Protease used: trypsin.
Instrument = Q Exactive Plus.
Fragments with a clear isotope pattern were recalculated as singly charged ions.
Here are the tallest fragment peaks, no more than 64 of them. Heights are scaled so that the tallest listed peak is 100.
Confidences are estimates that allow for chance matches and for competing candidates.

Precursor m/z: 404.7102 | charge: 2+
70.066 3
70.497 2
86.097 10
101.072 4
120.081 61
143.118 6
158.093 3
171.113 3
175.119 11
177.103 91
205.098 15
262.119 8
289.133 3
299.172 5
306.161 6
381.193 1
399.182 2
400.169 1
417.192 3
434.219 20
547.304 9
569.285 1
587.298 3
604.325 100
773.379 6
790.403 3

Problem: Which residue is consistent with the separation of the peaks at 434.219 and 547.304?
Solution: A difference of 113.085 is observed; it matches leucine or isoleucine (L/I), residue mass 113.084.

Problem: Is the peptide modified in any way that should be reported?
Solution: No, none to report.

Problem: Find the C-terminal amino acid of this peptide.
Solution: Arginine (R)

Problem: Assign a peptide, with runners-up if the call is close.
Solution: {"GFGLQMR": "99%"}

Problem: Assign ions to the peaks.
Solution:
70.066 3 ?
70.497 2 ?
86.097 10 Imm-L/I
101.072 4 Imm-Q
120.081 61 Imm-F
143.118 6 internal GL-CO
158.093 3 y1-NH3
171.113 3 internal GL
175.119 11 y1
177.103 91 a2
205.098 15 b2
262.119 8 b3
289.133 3 y2-NH3
299.172 5 internal GLQ
306.161 6 y2
381.193 1 ?
399.182 2 ?
400.169 1 ?
417.192 3 y3-NH3
434.219 20 y3
547.304 9 y4
569.285 1 ?
587.298 3 y5-NH3
604.325 100 y5
773.379 6 ?
790.403 3 ?

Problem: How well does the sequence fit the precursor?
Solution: Referenced to the computed m/z of 404.7103, the error is -0.4 ppm.

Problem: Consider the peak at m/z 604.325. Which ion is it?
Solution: m/z 604.325 is labelled y5, which refers to the last 5 residues (GLQMR), charge 1+.

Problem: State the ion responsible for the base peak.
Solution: Peak m/z 604.325 -> y5: the last 5 residues (GLQMR), charge 1+.

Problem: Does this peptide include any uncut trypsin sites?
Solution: There are none.